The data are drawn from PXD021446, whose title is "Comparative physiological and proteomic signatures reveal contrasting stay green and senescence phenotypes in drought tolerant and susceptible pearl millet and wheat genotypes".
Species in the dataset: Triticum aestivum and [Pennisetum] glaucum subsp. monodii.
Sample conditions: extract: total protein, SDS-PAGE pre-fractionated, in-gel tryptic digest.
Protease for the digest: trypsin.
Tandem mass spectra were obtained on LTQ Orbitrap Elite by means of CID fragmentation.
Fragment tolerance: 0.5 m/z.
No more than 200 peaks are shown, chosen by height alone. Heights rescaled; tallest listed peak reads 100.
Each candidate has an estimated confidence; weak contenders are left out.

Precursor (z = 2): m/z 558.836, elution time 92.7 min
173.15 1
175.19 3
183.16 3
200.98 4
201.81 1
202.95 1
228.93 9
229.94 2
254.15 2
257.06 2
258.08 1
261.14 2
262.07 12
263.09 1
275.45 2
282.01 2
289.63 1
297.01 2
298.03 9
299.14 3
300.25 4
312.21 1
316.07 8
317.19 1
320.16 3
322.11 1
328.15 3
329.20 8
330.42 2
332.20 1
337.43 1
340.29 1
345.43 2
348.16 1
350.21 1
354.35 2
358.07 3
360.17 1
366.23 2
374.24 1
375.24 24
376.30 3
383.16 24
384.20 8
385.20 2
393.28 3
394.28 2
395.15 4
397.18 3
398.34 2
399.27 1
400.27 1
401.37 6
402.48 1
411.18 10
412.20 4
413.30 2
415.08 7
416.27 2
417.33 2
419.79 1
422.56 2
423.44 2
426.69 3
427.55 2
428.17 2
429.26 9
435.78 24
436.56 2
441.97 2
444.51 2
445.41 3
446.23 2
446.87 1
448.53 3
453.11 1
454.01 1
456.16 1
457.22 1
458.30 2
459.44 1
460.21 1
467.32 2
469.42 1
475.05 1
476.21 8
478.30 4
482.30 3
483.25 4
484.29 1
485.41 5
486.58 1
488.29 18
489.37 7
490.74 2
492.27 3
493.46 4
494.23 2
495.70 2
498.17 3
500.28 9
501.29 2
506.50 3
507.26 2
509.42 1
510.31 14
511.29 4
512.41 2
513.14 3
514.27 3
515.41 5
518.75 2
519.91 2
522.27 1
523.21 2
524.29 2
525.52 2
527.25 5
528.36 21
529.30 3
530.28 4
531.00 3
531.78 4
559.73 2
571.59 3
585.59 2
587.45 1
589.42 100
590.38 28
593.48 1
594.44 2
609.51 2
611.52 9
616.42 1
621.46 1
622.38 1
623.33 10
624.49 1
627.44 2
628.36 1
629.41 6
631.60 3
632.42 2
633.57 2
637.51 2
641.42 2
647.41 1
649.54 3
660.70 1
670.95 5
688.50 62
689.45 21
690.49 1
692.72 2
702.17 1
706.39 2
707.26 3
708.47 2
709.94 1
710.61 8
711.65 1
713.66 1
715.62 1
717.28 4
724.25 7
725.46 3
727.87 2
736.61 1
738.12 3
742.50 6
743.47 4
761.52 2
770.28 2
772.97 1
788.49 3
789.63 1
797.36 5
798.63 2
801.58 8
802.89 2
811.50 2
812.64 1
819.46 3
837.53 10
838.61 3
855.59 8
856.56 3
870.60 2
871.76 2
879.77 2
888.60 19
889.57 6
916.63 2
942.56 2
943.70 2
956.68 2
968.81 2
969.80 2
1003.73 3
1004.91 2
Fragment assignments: 175.19 y1; 262.07 y2; 375.24 y3; 488.29 y4; 589.42 y5; 688.50 y6; 801.58 y7; 888.60 y8; 316.07 b3; 429.26 b4; 528.36 b5; 629.41 b6; 742.50 b7; 855.59 b8; 870.60 y8-H2O; 435.78 y8-H2O++; 298.03 b3-H2O; 411.18 b4-H2O; 510.31 b5-H2O; 837.53 b8-H2O; 376.30 y3 isotope; 412.20 b4-H2O isotope; 489.37 y4 isotope; 511.29 b5-H2O isotope; 529.30 b5 isotope; 590.38 y5 isotope; 689.45 y6 isotope; 743.47 b7 isotope; 838.61 b8-H2O isotope; 856.56 b8 isotope; 889.57 y8 isotope
Best hit: LDSLVTLLSR
P(correct): 50%
Close rivals: LDSIVTLLSR [50%]